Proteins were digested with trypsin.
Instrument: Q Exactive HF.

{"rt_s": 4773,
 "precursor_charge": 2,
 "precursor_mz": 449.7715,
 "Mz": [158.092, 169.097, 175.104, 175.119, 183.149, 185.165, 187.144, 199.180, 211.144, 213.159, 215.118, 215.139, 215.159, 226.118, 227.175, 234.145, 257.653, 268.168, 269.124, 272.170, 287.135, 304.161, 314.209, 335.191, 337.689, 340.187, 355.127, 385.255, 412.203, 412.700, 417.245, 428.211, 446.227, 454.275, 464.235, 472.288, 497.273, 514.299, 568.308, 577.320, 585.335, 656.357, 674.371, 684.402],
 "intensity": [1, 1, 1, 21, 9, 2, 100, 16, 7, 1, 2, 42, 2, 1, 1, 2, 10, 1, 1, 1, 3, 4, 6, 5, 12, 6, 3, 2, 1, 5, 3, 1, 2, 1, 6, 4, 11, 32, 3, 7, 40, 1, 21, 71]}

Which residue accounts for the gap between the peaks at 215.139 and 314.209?
The difference is 99.070, which corresponds to valine (V), residue mass 99.068.

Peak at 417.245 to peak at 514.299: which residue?
A residue mass of 97.053, that of proline (P), matches the observed gap of 97.054.

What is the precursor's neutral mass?
First m/z − 1.00728, then × 2: 897.528 Da.

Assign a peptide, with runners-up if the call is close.
TIVAPLER (99%)

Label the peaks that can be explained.
mz,ion
175.119,y1
304.161,y2
417.245,y3
514.299,y4
257.653,y4^2
585.335,y5
684.402,y6
215.139,b2
314.209,b3
158.092,y1-NH3
287.135,y2-NH3
497.273,y4-NH3
568.308,y5-NH3
187.144,a2
169.097,AP internal
183.149,PL-CO internal
185.165,IV-CO internal
211.144,PL internal
213.159,IV internal
268.168,VAP internal
340.187,PLE internal

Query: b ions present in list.
b2 and b3.